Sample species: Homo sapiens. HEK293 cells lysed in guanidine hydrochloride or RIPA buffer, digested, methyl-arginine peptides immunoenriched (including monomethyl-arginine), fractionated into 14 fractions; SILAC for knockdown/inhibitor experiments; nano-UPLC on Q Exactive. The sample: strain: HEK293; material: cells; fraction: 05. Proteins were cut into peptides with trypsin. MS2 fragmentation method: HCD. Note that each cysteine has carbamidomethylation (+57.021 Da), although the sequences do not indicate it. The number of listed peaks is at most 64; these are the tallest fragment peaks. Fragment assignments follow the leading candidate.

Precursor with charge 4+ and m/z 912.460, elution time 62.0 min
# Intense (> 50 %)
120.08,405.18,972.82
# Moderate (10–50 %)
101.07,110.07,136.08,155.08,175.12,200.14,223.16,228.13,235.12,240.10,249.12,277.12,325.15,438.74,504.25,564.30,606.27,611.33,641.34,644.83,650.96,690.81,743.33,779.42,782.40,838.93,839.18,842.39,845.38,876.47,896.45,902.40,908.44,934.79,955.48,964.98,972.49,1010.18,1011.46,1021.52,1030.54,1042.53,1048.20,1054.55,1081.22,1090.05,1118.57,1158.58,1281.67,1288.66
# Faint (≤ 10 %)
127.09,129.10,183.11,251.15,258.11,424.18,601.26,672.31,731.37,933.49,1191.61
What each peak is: 175.12 [y1+ +R], 606.27 [y5+], 743.33 [y6+ +H], 842.39 [y7+ +V], 955.48 [y8+ +I], 1054.55 [y9+ +V], 1191.61 [y10+ +H], 1288.66 [y11+ +P], 644.83 [y11++], 782.40 [y13++ +FQ], 908.44 [y15++ +HD], 964.98 [y16++ +I], 1021.52 [y17++ +I], 1090.05 [y18++ +H], 1158.58 [y19++ +H], 896.45 [y23+++], 934.79 [y24+++ +D], 972.49 [y25+++ +L], 1010.18 [y26+++ +L], 1048.20 [y27+++ +N], 1081.22 [y28+++ +V], 277.12 [b2+ +FE], 405.18 [b3+ +Q], 504.25 [b4+ +V], 731.37 [b6+ +NL], 601.26 [b5-NH3+], 249.12 [a2+], 200.14 [int QV-CO], 223.16 [int HI-CO], 228.13 [int QV], 235.12 [int PH], 240.10 [int EQ-H2O], 251.15 [int HI], 258.11 [int EQ], 101.07 [Imm-Q], 110.07 [Imm-H], 120.08 [Imm-F], 972.82 [y25+++ isotope]
Potential peptides: {"FEQVNLLDSNAVHHIIHDFQPHVIVHCAAER selected as M+1": "tentative, 50%", "FEQVNLLDSN[+0.9840]AVHHIIHDFQPHVIVHCAAER": "speculative, 35%"}
Either deamidation, or the instrument picked a heavier isotope.
Source protein: Methionine adenosyltransferase 2 subunit beta (MAT2B, Q9NZL9)
Residues: 67-97
Species: Homo sapiens
Observed mass: 3645.811 Da (M+1 peak)